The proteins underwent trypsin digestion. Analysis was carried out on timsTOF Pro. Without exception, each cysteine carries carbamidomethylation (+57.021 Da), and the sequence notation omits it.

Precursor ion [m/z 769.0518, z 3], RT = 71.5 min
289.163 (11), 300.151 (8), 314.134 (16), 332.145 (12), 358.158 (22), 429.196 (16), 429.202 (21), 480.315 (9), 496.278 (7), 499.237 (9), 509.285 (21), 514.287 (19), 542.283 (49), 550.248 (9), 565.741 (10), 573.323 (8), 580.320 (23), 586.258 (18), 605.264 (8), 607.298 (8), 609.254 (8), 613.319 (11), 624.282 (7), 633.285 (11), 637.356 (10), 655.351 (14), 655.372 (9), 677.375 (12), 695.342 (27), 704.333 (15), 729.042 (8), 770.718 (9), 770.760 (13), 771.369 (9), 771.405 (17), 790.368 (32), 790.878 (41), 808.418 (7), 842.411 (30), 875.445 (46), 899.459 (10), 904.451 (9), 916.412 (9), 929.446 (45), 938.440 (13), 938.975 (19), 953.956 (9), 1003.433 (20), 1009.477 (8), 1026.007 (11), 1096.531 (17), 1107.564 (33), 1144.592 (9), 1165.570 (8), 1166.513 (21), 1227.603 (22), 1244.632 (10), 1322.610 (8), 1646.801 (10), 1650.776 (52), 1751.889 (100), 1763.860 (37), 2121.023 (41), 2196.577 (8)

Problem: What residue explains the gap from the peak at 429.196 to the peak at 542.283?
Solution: The residue mass of leucine or isoleucine (L/I) is 113.084, which matches the gap of 113.087.

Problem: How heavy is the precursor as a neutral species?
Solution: Taking the proton mass 1.00728 off the m/z and then multiplying by 3 gives 2304.134 Da.

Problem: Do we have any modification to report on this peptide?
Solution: Yes. Present: deamidation on N8.

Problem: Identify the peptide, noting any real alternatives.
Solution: IADELLAN[Deamidated]GYTTISFDAPAHGK
Reliability: highly likely

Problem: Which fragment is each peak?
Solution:
  509.29 y5
  580.32 y6
  695.34 y7
  842.41 y8
  929.45 y9
  1244.63 y12
  790.37 y15^2
  1650.78 y16
  1763.86 y17
  938.98 y18^2
  2121.02 y20
  1096.53 y21^2
  300.15 b3
  429.20 b4
  542.28 b5
  655.37 b6
  1227.60 y12-17
  637.36 b6-18
  514.29 a5

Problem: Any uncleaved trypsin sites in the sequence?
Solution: The peptide contains none.

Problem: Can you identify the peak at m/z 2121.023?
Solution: The ion at m/z 2121.023 is y20, corresponding to the last 20 residues (DELLANGYTTISFDAPAHGK), charge 1+.